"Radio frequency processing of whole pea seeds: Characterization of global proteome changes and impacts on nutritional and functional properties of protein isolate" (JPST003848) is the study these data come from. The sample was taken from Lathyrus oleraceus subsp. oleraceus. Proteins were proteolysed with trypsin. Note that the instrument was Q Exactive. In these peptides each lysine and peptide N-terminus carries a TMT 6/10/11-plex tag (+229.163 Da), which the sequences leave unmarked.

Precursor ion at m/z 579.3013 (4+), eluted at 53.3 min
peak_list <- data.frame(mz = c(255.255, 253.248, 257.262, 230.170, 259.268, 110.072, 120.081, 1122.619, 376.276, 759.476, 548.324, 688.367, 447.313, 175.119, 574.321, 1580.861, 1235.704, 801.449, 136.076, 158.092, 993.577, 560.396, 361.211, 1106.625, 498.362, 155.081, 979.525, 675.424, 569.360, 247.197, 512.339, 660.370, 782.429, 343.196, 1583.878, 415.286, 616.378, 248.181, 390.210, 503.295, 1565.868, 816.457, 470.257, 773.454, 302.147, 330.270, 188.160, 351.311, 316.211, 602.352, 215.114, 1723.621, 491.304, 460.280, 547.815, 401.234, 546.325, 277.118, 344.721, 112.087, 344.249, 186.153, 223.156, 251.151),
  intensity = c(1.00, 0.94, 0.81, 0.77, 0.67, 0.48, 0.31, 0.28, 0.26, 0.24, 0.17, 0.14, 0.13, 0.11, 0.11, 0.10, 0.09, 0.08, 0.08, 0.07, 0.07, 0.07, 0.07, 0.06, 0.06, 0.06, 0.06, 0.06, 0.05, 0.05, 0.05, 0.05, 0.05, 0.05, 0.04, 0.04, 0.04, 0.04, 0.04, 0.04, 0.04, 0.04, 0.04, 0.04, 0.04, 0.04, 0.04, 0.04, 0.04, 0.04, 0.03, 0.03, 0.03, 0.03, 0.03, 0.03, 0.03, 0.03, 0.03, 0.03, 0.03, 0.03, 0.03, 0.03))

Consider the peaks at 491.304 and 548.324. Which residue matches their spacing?
A residue mass of 57.021, that of glycine (G), matches the observed gap of 57.020.

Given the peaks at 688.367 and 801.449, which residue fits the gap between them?
The residue matching the gap of 113.082 is leucine or isoleucine (L/I), residue mass 113.084.

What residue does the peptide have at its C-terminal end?
K (lysine).

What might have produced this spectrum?
MVNNIHLNMDAFHGDK, very high

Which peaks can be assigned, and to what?
110.072 [imm H]; 120.081 [imm F]; 230.170 [intact tag]; 343.196 [y4²⁺]; 361.211 [b1]; 376.276 [y1]; 460.280 [b2]; 491.304 [y2]; 546.325 [a3]; 548.324 [y3]; 574.321 [b3]; 660.370 [a4]; 688.367 [b4]; 773.454 [a5]; 801.449 [b5]

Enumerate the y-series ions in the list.
y1, y2, y3 and y4.

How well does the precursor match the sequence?
Referenced to the computed m/z of 579.3014, the error is -0.1 ppm.

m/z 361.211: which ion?
The annotation at m/z 361.211 is b1, which stands for the first residue (M), charge 1+.